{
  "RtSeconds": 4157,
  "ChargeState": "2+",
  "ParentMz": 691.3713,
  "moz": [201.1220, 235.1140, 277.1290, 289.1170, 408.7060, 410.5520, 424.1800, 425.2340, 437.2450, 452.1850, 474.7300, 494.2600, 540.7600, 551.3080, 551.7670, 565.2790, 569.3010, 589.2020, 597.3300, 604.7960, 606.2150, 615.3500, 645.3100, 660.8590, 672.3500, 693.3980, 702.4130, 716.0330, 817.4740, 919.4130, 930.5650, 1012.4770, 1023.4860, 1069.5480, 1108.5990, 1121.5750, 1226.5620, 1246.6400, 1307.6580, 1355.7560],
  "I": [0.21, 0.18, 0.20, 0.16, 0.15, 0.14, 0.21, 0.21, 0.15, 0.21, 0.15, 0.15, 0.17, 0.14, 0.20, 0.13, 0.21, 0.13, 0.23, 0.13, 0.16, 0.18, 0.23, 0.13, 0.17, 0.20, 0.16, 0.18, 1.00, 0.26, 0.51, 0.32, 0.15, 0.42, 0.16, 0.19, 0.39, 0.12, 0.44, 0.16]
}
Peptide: SSNYISSLEILR - high
PTMs: none | Chemical formula: C60H100N16O21 | Calculated monoisotopic mass: 1380.7249 Da | Precursor mass error: +2.3 ppm | Explained intensity: 23% | Residues the ladder does not order: S1-N3, S6-R12
Annotation: 289.1170 -> b3+ | 424.1800 -> a4+ | 452.1850 -> b4+ | 817.4740 -> y7+ | 930.5650 -> y8+

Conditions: Sample species: Rattus norvegicus. Digestion: trypsin. Instrument: impact II.